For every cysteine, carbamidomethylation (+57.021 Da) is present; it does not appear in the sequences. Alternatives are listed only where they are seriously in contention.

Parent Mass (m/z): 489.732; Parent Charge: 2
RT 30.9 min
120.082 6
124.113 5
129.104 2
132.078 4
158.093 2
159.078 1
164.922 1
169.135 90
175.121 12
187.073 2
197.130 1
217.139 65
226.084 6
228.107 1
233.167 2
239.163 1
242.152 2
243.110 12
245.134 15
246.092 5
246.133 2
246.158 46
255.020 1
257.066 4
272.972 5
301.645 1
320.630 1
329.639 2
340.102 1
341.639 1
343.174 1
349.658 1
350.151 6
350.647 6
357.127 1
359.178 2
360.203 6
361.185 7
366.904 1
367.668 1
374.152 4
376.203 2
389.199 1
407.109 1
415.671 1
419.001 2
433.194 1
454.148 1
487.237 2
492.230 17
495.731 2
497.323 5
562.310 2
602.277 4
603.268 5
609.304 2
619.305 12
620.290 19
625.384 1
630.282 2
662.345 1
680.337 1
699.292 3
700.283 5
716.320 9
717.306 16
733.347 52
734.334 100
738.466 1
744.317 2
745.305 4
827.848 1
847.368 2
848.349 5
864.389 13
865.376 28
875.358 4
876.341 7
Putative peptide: LMNQMN[Deamidated]AR - confident
Modifications: deamidation on N6
Intensity explained: 55%
Precursor neutral mass: 977.449 Da
Residues whose order the peaks leave open: none
Annotated peaks: y1-NH3 = 158.093 | internal N[Deamidated]A-CO = 159.078 | y1 = 175.121 | internal N[Deamidated]A = 187.073 | a2 = 217.139 | internal NQ = 243.110 | b2 = 245.134 | internal MN = 246.092 | y2 = 246.158 | y3-H2O = 343.174 | b3 = 359.178 | y3 = 361.185 | y6 2+ = 367.668 | internal MNQ = 374.152 | y7 2+ = 433.194 | b4 = 487.237 | y4 = 492.230 | y5-NH3 = 603.268 | y5 = 620.290 | y6-NH3 = 717.306 | y6 = 734.334 | y7-NH3 = 848.349 | y7 = 865.376

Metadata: Species sampled: Homo sapiens. The digestion used trypsin. Fragmentation | HCD.